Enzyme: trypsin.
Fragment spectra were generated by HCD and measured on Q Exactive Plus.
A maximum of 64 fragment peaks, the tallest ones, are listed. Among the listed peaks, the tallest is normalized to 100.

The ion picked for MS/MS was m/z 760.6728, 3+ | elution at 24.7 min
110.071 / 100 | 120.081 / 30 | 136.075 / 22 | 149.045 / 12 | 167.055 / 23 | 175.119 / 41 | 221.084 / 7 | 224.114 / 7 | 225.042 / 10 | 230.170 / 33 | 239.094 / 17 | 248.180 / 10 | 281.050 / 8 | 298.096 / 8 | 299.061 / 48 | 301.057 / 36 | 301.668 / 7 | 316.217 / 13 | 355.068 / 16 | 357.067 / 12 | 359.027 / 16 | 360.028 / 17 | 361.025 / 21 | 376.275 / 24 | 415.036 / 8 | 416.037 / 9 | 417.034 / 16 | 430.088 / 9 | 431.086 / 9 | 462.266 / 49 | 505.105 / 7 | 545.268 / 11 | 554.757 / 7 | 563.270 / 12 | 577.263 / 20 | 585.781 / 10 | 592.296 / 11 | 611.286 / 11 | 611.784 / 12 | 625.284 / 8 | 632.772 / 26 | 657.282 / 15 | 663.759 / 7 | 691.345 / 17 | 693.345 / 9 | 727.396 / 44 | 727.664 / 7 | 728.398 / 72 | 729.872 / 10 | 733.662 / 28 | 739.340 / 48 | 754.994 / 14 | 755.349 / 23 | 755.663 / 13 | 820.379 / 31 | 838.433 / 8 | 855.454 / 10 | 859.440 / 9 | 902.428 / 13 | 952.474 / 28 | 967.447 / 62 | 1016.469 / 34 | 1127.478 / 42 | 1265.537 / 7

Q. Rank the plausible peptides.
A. (tmt)-NM(ox)TYFNHC(cam)FENDSTVR (very strong)

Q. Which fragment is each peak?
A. {"y1": 175.119, "y4": 462.266, "y7": 820.379, "y8": 967.447, "y9": 1127.478, "y10++": 632.772, "b3": 592.296, "b5": 902.428, "b6": 1016.469, "b7++": 577.263, "b8++": 657.282, "b5-CH4SO": 838.433, "b6-CH4SO": 952.474, "a1": 316.217, "prec-CH4SO+++": 739.340, "prec-NH3+++": 754.994, "int. HC(cam)": 298.096, "H immonium": 110.071, "F immonium": 120.081, "Y immonium": 136.075, "tag ion": 230.170}

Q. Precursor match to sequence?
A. The error is +1.2 ppm relative to the theoretical m/z of 760.6719.

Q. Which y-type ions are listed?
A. y1, y4, y7, y8, y9 and y10.

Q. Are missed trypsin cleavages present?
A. Missed sites: 0.